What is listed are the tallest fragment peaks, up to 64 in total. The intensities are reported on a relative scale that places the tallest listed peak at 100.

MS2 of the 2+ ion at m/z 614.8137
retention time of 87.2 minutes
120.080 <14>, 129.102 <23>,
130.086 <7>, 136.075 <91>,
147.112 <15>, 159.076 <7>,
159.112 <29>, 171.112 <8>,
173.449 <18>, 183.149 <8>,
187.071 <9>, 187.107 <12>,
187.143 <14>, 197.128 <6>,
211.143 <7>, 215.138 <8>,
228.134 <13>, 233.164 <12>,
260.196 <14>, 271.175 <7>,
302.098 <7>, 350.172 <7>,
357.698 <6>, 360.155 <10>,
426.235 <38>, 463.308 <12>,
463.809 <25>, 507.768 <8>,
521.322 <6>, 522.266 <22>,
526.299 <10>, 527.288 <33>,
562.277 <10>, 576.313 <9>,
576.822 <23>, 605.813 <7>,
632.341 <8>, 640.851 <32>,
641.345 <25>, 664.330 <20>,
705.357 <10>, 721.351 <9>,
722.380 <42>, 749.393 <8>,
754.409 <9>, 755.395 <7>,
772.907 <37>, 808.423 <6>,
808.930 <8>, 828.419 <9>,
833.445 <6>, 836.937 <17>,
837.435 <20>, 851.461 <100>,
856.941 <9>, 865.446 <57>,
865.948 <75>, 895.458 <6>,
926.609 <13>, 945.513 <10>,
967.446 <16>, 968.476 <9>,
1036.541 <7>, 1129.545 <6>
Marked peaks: y1 +K = 147.112 | y4 +HIE = 526.299 | y6 +ID = 754.409 | y7 +P = 851.461 | y7 2+ = 426.235 | y8 2+ +Y = 507.768 | y9 +S[+27.9949] = 1129.545 | y1-H2O = 129.102 | y1-NH3 = 130.086 | y7-H2O = 833.445 | b3-H2O = 360.155 | a2 = 187.107 | a3 = 350.172 | p-H2O 2+ = 605.813 | int(PIDHI) = 576.313 | int(PIDHIE) = 705.357 | imm. Y = 136.075
Proposed peptide: VS[+27.9949]YPIDHIEK (weak) or [+27.9949]-VSYPIDHIEK (very weak)

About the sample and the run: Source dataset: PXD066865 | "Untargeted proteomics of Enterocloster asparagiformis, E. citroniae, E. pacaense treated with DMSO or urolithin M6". Sample details: material: cell lysate; treatment: vehicle (DMSO); time: 4 h. Digestion enzyme: trypsin. The instrument was Orbitrap Fusion.